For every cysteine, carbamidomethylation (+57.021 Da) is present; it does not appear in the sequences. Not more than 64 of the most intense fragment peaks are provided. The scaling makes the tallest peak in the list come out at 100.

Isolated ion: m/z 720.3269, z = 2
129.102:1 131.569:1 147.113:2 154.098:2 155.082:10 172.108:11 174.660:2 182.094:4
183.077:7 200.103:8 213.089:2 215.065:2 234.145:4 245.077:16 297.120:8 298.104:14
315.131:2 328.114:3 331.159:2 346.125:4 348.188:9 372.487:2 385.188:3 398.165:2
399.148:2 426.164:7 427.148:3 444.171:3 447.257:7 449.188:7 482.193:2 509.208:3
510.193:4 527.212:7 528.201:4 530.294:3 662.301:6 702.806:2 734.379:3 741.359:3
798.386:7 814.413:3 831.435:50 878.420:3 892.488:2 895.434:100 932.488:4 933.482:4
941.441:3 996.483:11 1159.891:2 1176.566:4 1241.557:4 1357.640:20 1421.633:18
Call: QADETPGFM(ox)VNSK - secure
Chemical formula: C60H94N16O23S
Error: -0.4 ppm
Matched intensity: 77%
Cleavages seen: 10 of 12
Precursor neutral mass: 1438.639 Da
Order taken from the database: Q1-A2, F8-M9
Peak assignments: {"y8": 895.43, "y8-CH4SO": 831.44, "internal DE": 245.08, "b3-NH3": 298.10, "y9": 996.48, "a2": 172.11, "internal PG": 155.08, "y3": 348.19, "b2": 200.10, "b3-H2O": 297.12, "b4-H2O": 426.16, "y7": 798.39, "y4": 447.26, "b2-NH3": 183.08, "b5-H2O": 527.21, "internal PGFM(ox)": 449.19, "internal PGFM(ox)VN": 662.30, "y9-CH4SO": 932.49, "internal DET": 346.13, "b2-H2O": 182.09, "y2": 234.15, "y7-CH4SO": 734.38, "internal DET-H2O": 328.11, "y5-CH4SO": 530.29, "b4-NH3": 427.15, "b4": 444.17, "y6": 741.36, "b3": 315.13, "y3-NH3": 331.16, "y1": 147.11, "y1-H2O": 129.10}

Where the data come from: The study's record names Spodoptera frugiperda and Trichoplusia ni. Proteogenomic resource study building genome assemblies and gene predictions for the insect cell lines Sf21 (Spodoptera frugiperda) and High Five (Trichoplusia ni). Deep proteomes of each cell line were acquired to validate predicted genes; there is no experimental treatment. Sample conditions: strain: High Five; material: cells; extract: tryptic peptides, high pH reversed-phase prefractionated; method: MaxQuant Andromeda peak list, HCD FTMS. The sample was digested using trypsin. Peaks come from MaxQuant's processed lists, in which most multiply charged fragments are given as 1+.